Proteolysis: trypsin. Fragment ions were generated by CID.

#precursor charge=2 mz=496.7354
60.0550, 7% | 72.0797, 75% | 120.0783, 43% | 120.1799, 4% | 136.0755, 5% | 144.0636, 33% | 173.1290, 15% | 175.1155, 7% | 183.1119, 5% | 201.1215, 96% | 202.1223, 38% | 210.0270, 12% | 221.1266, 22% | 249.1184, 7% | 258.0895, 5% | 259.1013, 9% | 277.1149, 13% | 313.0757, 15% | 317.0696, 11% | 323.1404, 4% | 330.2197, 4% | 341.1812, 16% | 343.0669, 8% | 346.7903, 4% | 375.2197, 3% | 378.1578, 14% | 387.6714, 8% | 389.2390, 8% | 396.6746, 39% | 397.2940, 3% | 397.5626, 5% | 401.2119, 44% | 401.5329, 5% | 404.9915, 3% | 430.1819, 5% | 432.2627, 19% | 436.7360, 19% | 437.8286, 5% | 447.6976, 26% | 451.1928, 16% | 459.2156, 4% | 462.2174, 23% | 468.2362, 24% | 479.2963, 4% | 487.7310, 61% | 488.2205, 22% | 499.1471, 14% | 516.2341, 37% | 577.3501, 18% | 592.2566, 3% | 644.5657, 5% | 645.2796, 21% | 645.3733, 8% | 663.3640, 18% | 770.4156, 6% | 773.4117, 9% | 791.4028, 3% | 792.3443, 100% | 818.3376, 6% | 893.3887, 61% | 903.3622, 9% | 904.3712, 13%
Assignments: 175.1155 y1 +R; 401.2119 y3 +PE; 516.2341 y4 +D; 645.2796 y5 +E; 323.1404 y5²⁺; 792.3443 y6 +F; 396.6746 y6²⁺; 893.3887 y7 +T; 201.1215 b2 +VT; 592.2566 b5 +FED; 818.3376 b7 +PE; 387.6714 y6-H2O²⁺; 183.1119 b2-H2O; 459.2156 b4-H2O; 173.1290 a2; 487.7310 parent-H2O²⁺; 488.2205 parent-NH3²⁺; 221.1266 internal TF-CO; 249.1184 internal TF; 277.1149 internal FE; 72.0797 imm. V; 120.0783 imm. F
Candidates:
1) VTFEDPER, 0.99
Chemical formula: C43H65N11O16 | Monoisotopic mass: 991.4611 Da | Mass error: -4.9 ppm | Explained intensity: 60% | Cleavages seen: 6 of 7 | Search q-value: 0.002 | Cleavage: one end was not made by the enzyme | Order taken from the database: P6-E7